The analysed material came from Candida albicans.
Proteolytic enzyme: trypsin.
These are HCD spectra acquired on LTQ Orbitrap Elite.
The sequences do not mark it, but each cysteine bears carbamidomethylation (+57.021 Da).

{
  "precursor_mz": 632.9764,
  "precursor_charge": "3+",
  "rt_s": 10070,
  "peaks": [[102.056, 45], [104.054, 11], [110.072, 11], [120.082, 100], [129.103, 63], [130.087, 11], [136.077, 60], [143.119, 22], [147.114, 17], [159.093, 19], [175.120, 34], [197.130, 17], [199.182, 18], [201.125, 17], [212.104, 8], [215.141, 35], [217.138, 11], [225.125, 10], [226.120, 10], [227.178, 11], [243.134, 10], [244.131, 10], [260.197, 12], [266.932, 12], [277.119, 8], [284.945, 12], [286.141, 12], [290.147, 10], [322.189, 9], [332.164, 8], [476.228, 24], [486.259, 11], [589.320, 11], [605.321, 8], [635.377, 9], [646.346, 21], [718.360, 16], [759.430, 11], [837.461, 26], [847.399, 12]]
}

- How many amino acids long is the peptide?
  Length: 15 residues.

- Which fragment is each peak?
  - 175.120: y1+ +R
- 290.147: y2+ +D
- 476.228: y3+ +W
- 589.320: y4+ +L
- 718.360: y5+ +E
- 847.399: y6+ +E
- 332.164: b3+ +APY
- 102.056: immonium E
- 120.082: immonium F
- 136.077: immonium Y
- 159.093: immonium W

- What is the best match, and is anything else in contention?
  APYITIDEFEELWDR
How sure: 99%

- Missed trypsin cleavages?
  No site was missed.

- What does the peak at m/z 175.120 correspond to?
  m/z 175.120 is due to y1+, that is, the last residue (R), charge 1+.